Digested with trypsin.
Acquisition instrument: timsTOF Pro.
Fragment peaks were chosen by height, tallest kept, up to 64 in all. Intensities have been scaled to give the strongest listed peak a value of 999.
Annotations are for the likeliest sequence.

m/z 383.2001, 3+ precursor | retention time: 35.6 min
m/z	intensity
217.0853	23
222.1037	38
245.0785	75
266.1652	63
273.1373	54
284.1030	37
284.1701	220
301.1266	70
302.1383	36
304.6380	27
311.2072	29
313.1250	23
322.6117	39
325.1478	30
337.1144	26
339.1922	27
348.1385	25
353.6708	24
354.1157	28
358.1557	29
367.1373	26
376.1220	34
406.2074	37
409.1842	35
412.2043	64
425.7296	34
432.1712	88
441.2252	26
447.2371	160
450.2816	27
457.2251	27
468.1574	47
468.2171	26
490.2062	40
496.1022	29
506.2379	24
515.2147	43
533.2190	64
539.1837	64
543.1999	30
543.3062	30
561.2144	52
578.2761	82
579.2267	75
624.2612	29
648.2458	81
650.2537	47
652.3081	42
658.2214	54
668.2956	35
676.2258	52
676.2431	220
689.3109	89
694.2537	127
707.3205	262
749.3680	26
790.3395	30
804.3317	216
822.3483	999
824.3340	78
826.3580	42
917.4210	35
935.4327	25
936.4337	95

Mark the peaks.
y2 +HK (284.1701); y3 +Y (447.2371); y4 +M (578.2761); y5 +E (707.3205); y6 +D (822.3483); y7 +L (935.4327); y7++ (468.2171); y5-H2O (689.3109); y6-H2O (804.3317); y7-H2O (917.4210); int DE (245.0785); int MYH (432.1712); int DEMY (539.1837); int EMYH (561.2144)

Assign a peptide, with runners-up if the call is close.
#1 IVLDEMYHK	0.99